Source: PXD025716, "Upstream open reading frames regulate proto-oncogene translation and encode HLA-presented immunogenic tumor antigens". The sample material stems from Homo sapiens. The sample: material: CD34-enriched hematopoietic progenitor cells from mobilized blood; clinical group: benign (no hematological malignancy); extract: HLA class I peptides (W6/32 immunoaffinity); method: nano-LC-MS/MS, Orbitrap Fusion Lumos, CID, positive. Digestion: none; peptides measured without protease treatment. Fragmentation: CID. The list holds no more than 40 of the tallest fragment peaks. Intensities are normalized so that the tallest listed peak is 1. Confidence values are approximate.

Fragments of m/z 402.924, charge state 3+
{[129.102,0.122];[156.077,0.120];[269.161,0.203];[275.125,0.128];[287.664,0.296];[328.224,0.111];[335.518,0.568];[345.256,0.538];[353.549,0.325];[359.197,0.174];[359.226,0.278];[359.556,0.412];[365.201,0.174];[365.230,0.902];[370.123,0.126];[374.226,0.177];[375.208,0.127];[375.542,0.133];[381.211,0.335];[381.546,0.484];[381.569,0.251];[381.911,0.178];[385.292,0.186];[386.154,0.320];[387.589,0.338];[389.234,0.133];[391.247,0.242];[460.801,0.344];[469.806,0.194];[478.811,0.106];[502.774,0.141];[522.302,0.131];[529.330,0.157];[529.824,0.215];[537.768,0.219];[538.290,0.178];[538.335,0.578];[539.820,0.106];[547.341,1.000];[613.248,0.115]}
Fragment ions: 269.16 y2 +HI | 469.81 b7++ | 538.34 b8++ +H | 460.80 b7-H2O++ | 529.33 b8-H2O++ | 529.82 b8-NH3++
Best candidate: KRDRLRIHI (toss-up) or KRFKLKHHL (long shot) or LLTRLLLDHL (long shot)
Another sequence also explains some of the peaks.